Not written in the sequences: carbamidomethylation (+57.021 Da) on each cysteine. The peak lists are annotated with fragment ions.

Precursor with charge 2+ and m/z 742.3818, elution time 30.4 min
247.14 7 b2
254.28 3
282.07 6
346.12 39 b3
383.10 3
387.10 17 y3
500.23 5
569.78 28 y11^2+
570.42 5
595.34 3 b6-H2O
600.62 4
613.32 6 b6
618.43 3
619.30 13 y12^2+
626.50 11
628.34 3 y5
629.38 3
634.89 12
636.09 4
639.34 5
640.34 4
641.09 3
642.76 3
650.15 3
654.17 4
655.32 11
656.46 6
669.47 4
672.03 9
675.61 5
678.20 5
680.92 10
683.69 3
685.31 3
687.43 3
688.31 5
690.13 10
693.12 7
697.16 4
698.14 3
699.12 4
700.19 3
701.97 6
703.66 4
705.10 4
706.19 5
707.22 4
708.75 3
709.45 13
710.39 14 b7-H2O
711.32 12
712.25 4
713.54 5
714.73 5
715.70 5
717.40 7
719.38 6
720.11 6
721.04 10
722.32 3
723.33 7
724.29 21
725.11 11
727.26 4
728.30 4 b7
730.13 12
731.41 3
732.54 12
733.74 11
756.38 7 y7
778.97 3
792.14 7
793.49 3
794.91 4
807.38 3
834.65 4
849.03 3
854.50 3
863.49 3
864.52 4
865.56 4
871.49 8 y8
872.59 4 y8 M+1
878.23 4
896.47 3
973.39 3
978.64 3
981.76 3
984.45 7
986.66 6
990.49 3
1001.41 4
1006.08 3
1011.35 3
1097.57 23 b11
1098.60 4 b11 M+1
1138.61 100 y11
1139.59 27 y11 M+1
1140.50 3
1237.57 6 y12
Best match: M(ox)VVPGLDGAQIPRD, probability 99%
Molecular formula: C63H106N18O21S; Error: -0.7 ppm; Explained intensity: 41%; Organism: Homo sapiens; Cleavage: one end was not made by the enzyme

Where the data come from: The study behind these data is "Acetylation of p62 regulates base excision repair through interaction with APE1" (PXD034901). Species of origin: Homo sapiens. Sample details: material: cells; genotype: Flag-p62 K264Q (acetylation-mimic) expression; treatment: pull-down bait Flag-p62-K264Q; extract: Flag-M2 affinity purification. The protease here was trypsin. The spectra come from LTQ Orbitrap Elite, and fragmentation was by CID. Low-resolution MS/MS; allow 0.5 m/z on fragment masses.